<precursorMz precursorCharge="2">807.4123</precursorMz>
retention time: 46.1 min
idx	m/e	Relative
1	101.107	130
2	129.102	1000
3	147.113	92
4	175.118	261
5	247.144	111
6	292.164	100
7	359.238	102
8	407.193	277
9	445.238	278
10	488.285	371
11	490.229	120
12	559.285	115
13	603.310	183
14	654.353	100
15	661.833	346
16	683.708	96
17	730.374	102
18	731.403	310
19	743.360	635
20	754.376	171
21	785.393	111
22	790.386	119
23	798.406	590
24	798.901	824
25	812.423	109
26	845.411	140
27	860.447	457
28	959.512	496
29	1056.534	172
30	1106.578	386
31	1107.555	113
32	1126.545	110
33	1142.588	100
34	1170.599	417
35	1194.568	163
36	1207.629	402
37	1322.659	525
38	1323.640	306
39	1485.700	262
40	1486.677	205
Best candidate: KYDTFVEKDEIAR, 0.99
Elemental formula: C72H112N18O24 | Calculated mass: 1612.8097 Da | Precursor error: +0.2 ppm | Backbone bonds with an ion: 11 of 12 | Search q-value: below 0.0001 | Measured neutral mass: 1612.810 Da
Ions assigned: 175.118 [y1], 359.238 [y3], 488.285 [y4], 603.310 [y5], 731.403 [y6], 860.447 [y7], 959.512 [y8], 1106.578 [y9], 1207.629 [y10], 1322.659 [y11], 661.833 [y11(2+)], 1485.700 [y12], 743.360 [y12(2+)], 292.164 [b2], 407.193 [b3], 754.376 [b6], 1126.545 [b9], 490.229 [b4-18], 101.107 [a1], 798.406 [precursor-18(2+)], 798.901 [precursor-17(2+)], 247.144 [internal FV]

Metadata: Organism: Marchantia polymorpha. Sample conditions: run type: fraction series; material: thallus with rhizoids; pooled conditions: Tak-1, Tak-2, Mpfer-1, Mpmri-1; extract: strong cation exchange fractionation; fraction: SCX fraction 8. For digestion, trypsin was used. MS/MS on Q Exactive Plus, fragmentation by HCD.